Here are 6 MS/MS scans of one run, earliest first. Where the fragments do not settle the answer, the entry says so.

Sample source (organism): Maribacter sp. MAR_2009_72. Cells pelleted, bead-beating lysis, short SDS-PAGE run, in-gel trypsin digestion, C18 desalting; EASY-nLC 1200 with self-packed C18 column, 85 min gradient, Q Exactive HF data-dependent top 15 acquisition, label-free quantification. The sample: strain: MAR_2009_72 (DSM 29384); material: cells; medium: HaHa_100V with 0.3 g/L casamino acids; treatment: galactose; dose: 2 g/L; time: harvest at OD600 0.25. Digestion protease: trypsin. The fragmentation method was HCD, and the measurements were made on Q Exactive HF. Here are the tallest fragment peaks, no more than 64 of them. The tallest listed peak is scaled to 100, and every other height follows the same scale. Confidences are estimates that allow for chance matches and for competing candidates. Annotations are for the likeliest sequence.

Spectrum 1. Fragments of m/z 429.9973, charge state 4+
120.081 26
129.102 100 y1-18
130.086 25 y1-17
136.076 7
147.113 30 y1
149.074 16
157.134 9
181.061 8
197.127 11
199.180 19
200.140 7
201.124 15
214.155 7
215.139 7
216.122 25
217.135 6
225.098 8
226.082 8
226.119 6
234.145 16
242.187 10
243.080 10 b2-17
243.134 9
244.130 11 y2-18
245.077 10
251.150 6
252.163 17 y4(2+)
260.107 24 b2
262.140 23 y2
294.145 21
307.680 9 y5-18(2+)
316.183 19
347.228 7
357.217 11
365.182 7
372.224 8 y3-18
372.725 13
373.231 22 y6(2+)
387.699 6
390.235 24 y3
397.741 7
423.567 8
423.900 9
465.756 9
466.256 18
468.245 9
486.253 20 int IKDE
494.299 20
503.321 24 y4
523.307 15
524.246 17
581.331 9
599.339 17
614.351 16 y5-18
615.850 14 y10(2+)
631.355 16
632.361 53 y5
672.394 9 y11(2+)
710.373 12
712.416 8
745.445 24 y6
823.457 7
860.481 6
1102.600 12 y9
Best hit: MQIIKDELLEIKDK isolated at M+1
Certainty: secure
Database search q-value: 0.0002
Precursor neutral mass: 1715.960 Da (M+1 peak)
Order not fixed by the main ion series: M1-Q2, D6-L8

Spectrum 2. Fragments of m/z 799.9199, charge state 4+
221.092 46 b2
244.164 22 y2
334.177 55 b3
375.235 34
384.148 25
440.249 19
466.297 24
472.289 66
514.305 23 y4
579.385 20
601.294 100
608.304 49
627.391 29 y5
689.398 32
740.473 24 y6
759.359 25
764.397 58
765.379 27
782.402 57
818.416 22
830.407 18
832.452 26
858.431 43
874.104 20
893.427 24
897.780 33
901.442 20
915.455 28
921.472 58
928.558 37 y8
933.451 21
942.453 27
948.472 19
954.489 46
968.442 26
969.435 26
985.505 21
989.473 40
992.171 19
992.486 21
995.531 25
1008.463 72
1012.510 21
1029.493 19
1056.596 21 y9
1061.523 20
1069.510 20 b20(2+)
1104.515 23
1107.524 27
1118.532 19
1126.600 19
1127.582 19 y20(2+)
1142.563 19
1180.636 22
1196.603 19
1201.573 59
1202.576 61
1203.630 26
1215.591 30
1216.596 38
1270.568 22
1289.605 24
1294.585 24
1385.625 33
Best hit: GYIVAAIDHTDSTFKDANAFQSTLLNRPK isolated at M+3
Certainty: probable
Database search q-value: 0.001
Precursor neutral mass: 3195.650 Da (M+3 peak)
Order not fixed by the main ion series: G1-Y2, V4-H9, T10-F20, S22-T23, N26-R27, P28-K29

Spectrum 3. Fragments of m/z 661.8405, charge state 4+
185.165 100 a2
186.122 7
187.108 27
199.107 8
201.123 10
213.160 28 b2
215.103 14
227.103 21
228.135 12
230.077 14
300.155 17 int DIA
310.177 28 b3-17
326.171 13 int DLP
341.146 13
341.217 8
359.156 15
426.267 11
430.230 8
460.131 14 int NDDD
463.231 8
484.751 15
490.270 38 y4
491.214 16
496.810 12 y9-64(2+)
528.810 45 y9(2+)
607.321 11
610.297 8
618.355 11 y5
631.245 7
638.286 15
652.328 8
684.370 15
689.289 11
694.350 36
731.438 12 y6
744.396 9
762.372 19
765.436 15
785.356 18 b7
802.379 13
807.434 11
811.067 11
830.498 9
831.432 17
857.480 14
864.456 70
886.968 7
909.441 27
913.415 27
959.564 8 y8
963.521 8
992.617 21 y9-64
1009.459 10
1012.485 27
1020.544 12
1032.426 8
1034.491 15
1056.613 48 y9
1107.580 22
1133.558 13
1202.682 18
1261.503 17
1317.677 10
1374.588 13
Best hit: VINDDDIAKEMNDLPEVLKPM(ox)VK isolated at M+2
Certainty: uncertain
Lower-ranked matches: VINDDDIAKEMN(deam)DLPEVLKPM(ox)VK isolated at M+1 - outside chance; VIN(deam)DDDIAKEMNDLPEVLKPM(ox)VK isolated at M+1 - outside chance
The 1 Da shift has two readings: isotope or deamidation.
Precursor neutral mass: 2643.333 Da (M+2 peak)

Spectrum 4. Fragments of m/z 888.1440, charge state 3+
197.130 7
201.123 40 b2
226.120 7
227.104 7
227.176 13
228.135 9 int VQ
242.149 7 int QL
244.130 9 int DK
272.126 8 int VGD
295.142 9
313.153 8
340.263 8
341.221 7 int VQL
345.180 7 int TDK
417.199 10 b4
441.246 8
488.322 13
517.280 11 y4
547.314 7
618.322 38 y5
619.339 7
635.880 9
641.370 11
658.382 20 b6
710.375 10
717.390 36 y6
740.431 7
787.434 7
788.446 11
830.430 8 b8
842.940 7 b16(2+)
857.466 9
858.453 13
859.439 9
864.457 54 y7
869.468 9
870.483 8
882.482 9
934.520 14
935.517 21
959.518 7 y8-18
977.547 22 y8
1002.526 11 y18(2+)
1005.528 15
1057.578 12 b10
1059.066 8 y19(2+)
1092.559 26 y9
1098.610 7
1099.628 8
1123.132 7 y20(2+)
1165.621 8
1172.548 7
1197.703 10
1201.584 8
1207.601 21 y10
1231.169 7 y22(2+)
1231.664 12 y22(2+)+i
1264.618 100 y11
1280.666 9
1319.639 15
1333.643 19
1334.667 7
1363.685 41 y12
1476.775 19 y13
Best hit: SLTDKIGDKVQLVGDDLFVTNVER isolated at M+1
Certainty: secure
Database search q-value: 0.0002
Precursor neutral mass: 2661.410 Da (M+1 peak)
Order not fixed by the main ion series: S1-L2, T3-D4, G7-D8, K9-V10, N21-R24

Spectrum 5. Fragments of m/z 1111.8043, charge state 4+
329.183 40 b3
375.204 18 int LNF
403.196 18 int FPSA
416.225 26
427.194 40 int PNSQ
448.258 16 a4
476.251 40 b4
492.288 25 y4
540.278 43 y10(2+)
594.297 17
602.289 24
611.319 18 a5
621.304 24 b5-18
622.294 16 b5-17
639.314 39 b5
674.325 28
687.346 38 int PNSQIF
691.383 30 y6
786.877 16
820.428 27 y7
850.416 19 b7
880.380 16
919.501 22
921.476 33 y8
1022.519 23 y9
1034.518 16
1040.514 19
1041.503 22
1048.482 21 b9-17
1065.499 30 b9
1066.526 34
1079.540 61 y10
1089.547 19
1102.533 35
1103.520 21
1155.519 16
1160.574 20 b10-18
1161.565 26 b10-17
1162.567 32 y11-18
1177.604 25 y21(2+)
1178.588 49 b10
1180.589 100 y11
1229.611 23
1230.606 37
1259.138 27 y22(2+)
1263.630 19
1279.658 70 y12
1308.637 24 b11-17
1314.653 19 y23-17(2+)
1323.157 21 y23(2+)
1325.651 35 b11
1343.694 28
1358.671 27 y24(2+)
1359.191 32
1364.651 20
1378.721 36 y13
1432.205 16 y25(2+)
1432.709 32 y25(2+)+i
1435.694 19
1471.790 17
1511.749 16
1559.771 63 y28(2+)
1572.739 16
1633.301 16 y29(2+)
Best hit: TLNFYPNSQIFPSAFAQYDQFLTENKVVTGTTEAQMITK isolated at M+1
Certainty: secure
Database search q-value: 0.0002
Precursor neutral mass: 4443.188 Da (M+1 peak)
Order not fixed by the main ion series: T1-N3, P6-N7, S8-Q9, P12-A14, D19-K26, A34-Q35, M36-K39

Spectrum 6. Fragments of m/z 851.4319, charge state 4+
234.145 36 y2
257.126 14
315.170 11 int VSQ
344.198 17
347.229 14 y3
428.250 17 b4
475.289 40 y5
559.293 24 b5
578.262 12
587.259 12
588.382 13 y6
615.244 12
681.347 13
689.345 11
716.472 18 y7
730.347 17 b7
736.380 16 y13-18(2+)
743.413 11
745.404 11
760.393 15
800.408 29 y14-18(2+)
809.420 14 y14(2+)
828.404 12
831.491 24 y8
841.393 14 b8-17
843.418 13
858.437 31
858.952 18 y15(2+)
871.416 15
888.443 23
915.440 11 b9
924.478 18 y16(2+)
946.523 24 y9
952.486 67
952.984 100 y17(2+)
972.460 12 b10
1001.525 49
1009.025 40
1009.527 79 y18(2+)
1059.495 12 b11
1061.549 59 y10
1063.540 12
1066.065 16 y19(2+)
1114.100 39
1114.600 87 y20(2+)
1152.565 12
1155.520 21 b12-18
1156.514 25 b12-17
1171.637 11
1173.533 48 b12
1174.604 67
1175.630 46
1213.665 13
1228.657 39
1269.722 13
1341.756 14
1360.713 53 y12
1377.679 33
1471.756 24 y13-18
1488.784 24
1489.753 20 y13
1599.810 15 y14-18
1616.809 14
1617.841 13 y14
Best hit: IVSQMGNQGGSNPLLGMVQQ(deam)WIDDDKIGAISK isolated at M+2
Certainty: uncertain
Lower-ranked matches: IVSQMGNQGGSNPLLGMVQ(deam)QWIDDDKIGAISK isolated at M+2 - outside chance; IVSQMGNQGGSNPLLGMVQQWIDDDKIGAISK isolated at M+3 - outside chance
The 1 Da shift has two readings: isotope or deamidation.
Precursor neutral mass: 3401.698 Da (M+2 peak)